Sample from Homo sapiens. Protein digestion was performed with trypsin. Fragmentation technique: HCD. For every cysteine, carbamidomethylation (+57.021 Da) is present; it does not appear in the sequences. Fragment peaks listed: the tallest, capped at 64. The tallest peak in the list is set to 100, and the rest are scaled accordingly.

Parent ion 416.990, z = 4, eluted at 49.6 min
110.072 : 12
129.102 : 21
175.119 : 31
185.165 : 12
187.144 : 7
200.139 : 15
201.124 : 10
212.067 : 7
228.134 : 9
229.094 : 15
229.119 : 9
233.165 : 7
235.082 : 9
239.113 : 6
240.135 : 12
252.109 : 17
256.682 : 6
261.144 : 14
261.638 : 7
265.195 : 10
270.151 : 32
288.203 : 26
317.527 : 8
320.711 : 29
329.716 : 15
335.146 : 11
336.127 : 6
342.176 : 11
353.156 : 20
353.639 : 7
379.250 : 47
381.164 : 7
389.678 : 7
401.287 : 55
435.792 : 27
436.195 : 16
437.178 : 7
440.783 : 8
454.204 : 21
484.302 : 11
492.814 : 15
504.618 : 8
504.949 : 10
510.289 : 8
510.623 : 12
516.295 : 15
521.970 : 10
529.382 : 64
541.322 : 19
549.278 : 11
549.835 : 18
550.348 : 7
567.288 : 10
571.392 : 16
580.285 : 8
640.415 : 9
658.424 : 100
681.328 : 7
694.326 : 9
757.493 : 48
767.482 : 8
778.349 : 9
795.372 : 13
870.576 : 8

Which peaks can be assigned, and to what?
{"y1": 175.119, "y2": 288.203, "y3": 401.287, "y4": 529.382, "y4^2": 265.195, "y5": 658.424, "y5^2": 329.716, "y6": 757.493, "y6^2": 379.250, "y7": 870.576, "y7^2": 435.792, "y8^2": 492.814, "y9^2": 549.835, "y13^3": 521.970, "b3": 353.156, "b4": 454.204, "b5": 567.288, "b6": 681.328, "b7": 795.372, "y4-17^2": 256.682, "y5-18": 640.415, "y5-18^2": 320.711, "y8-17^2": 484.302, "y9-17^2": 541.322, "b3-18": 335.146, "b3-17": 336.127, "b4-18": 436.195, "b4-17": 437.178, "b5-18": 549.278, "b7-17": 778.349, "b7-17^2": 389.678, "int LN-28": 200.139, "int VE-28": 201.124, "int LN": 228.134, "int NN": 229.094, "int VE": 229.119, "int HT": 239.113, "int NH": 252.109, "int LNN": 342.176, "imm. H": 110.072}

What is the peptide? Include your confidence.
TNHTLNNLVEKLLR
Posterior probability: 99%

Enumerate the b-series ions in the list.
b3, b4, b5, b6 and b7.

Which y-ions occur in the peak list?
y1, y2, y3, y4, y5, y6, y7, y8, y9 and y13.